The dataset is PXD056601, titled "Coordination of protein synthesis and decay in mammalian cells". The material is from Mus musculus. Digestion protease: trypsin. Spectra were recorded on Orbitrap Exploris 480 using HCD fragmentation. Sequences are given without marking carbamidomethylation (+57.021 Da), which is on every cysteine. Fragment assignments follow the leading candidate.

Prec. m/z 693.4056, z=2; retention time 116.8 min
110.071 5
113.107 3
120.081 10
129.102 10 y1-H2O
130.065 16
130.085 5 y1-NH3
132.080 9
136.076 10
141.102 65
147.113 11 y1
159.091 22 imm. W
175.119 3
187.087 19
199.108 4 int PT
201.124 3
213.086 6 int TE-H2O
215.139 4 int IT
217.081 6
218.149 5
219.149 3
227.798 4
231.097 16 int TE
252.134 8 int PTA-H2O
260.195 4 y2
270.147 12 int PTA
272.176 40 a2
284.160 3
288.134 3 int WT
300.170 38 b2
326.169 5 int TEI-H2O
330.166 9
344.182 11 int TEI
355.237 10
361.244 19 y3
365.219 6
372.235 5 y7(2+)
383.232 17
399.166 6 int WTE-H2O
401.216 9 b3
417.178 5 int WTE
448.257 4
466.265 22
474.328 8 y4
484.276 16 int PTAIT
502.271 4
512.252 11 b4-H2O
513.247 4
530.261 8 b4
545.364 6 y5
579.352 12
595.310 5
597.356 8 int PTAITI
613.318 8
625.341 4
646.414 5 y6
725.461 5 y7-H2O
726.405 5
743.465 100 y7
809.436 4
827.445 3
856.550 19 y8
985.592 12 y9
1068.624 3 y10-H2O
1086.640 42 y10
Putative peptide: LWTEIPTAITIK - 99%
Elemental formula: C66H108N14O18
Calculated monoisotopic mass: 1384.7966 Da
Precursor mass error: +0.0 ppm
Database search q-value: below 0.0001
Source protein: Inositol 1,4,5-trisphosphate-gated calcium channel ITPR3 (Itpr3, P70227)
Position in protein: 802-813
Taxon: Mus musculus
Observed mass: 1384.797 Da
Residues whose order the peaks leave open: L1-W2